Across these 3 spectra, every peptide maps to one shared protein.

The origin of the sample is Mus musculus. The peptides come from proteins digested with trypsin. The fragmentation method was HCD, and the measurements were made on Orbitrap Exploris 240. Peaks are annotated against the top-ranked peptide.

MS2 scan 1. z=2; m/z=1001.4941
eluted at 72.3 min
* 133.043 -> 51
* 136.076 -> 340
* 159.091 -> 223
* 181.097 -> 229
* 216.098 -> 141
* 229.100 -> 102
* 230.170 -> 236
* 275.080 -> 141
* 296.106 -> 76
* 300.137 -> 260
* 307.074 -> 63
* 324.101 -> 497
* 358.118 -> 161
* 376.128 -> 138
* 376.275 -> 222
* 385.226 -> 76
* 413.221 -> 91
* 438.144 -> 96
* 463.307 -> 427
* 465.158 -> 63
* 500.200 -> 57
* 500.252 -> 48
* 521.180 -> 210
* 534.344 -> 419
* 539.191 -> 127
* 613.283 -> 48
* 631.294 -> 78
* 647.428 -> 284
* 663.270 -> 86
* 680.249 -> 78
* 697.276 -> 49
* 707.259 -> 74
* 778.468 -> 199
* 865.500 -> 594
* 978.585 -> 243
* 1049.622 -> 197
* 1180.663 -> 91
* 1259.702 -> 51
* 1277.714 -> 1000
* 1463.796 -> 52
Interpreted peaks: 376.275 [y1] | 463.307 [y2] | 534.344 [y3] | 647.428 [y4] | 778.468 [y5] | 865.500 [y6] | 978.585 [y7] | 1049.622 [y8] | 1180.663 [y9] | 1277.714 [y10] | 1463.796 [y11] | 324.101 [b2] | 438.144 [b3] | 539.191 [b4] | 1259.702 [y10-H2O] | 521.180 [b4-H2O] | 707.259 [b5-H2O] | 296.106 [a2] | 216.098 [int. NT] | 229.100 [int. PM] | 275.080 [int. C[+57.0215]N] | 300.137 [int. PMA] | 358.118 [int. C[+57.0215]NT-H2O] | 376.128 [int. C[+57.0215]NT] | 413.221 [int. PMAI] | 500.252 [int. PMAIS] | 631.294 [int. PMAISM] | 133.043 [Imm-C(cam)] | 136.076 [Imm-Y] | 159.091 [Imm-W] | 230.170 [tag ion]
Leading candidate: YC[+57.0215]NTWPMAISMLASK[+229.1629]
Posterior probability: 0.99

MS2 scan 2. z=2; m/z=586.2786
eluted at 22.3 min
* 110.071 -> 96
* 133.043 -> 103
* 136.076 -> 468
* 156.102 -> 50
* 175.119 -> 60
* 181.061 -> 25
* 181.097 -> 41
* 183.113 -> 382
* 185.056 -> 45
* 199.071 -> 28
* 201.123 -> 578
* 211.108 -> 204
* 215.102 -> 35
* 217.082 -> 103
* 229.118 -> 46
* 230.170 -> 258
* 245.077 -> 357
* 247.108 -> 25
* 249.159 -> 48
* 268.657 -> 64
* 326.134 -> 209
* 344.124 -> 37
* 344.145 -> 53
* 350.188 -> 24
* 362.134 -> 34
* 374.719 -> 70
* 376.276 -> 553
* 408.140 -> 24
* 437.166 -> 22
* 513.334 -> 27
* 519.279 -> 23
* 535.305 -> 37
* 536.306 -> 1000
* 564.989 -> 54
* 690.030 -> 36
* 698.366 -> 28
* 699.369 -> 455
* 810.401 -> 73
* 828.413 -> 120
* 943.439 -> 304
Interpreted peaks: 376.276 [y1] | 536.306 [y2] | 699.369 [y3] | 828.413 [y4] | 943.439 [y5] | 229.118 [b2] | 344.145 [b3] | 519.279 [y2-NH3] | 810.401 [y4-H2O] | 211.108 [b2-H2O] | 326.134 [b3-H2O] | 201.123 [a2] | 215.102 [int. VD] | 217.082 [int. DE-CO] | 245.077 [int. DE] | 408.140 [int. DEY] | 133.043 [Imm-C(cam)] | 136.076 [Imm-Y] | 230.170 [tag ion]
Leading candidate: EVDEYC[+57.0215]K[+229.1629]
Posterior probability: 0.99

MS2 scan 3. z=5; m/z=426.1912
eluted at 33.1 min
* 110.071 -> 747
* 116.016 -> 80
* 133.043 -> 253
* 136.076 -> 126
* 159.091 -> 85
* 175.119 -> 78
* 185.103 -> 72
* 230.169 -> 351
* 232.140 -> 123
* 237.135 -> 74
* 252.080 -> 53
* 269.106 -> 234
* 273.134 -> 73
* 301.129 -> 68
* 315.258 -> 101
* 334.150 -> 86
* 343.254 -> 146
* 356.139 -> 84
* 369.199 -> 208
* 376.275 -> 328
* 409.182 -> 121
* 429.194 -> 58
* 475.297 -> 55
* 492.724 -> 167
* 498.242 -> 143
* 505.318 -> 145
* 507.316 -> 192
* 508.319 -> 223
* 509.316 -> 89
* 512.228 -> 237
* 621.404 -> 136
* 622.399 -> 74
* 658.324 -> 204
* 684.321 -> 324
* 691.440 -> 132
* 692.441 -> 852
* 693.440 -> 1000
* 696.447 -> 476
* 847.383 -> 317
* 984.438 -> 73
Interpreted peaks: 175.119 [y1] | 232.140 [y2] | 369.199 [y3] | 185.103 [y3++] | 498.242 [y4] | 684.321 [y5] | 847.383 [y6] | 984.438 [y7] | 492.724 [y7++] | 429.194 [y10+++] | 269.106 [b2] | 356.139 [b3] | 512.228 [b5] | 334.150 [y5-NH3++] | 110.071 [Imm-H] | 133.043 [Imm-C(cam)] | 136.076 [Imm-Y] | 159.091 [Imm-W]
Leading candidate: MHSVGIC[+57.0215]GSDVHYWEHGR
Posterior probability: 0.99

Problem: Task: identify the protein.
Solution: Sorbitol dehydrogenase (Sord, Q64442).

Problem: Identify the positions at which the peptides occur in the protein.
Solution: MHSVGICGSDVHYWEHGR (39-56), EVDEYCK (101-107), YCNTWPMAISMLASK (300-314).

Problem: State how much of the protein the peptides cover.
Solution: Coverage 11% (40/357 residues).